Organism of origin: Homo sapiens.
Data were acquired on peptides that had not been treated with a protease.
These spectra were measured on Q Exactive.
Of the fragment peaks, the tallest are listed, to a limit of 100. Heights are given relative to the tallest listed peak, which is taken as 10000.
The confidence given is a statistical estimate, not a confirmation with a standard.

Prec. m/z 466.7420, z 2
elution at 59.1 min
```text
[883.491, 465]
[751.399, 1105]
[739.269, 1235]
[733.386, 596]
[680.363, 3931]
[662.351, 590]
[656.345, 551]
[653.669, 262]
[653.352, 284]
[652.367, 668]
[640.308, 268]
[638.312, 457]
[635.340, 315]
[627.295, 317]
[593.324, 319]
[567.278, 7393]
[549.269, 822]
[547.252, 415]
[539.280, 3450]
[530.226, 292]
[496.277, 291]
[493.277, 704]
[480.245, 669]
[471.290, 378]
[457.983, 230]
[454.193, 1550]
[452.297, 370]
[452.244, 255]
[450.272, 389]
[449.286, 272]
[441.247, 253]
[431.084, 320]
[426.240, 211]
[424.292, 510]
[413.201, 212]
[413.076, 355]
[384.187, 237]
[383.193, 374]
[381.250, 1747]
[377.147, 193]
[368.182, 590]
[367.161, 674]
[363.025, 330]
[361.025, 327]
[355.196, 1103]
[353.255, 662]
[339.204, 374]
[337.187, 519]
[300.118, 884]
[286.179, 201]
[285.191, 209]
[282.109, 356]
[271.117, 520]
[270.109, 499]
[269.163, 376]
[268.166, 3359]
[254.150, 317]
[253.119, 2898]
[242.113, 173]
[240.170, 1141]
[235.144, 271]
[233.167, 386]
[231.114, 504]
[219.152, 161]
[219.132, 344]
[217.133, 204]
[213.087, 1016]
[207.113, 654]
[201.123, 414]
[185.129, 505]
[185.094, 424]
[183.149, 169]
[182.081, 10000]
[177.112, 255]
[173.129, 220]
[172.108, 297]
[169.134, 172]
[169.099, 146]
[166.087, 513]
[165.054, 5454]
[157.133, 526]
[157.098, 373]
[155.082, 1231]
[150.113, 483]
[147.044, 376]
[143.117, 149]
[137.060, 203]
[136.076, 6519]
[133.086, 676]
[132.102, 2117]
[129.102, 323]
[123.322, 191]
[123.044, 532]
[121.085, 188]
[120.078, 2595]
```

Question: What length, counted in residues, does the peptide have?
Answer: It has 9 residues.

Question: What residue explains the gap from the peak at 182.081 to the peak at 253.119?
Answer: The interval measures 71.038 and matches alanine (A), residue mass 71.037.

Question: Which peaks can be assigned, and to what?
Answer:
* 182.081 = y1 +Y
* 253.119 = y2 +A
* 185.094 = b2 +SP
* 300.118 = b3 +D
* 454.193 = b5 +PG
* 567.278 = b6 +I
* 680.363 = b7 +L
* 751.399 = b8 +A
* 282.109 = b3-H2O
* 549.269 = b6-H2O
* 662.351 = b7-H2O
* 733.386 = b8-H2O
* 157.098 = a2
* 539.280 = a6
* 652.367 = a7
* 155.082 = internal-PG
* 157.133 = internal-LA-CO
* 185.129 = internal-LA
* 213.087 = internal-PD
* 268.166 = internal-PGI
* 270.109 = internal-DPG
* 367.161 = internal-PDPG
* 381.250 = internal-PGIL
* 383.193 = internal-DPGI
* 480.245 = internal-PDPGI
* 136.076 = immonium Y

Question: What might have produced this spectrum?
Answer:
* SPDPGILAY	high, 99%

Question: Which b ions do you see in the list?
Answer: b2, b3, b5, b6, b7 and b8.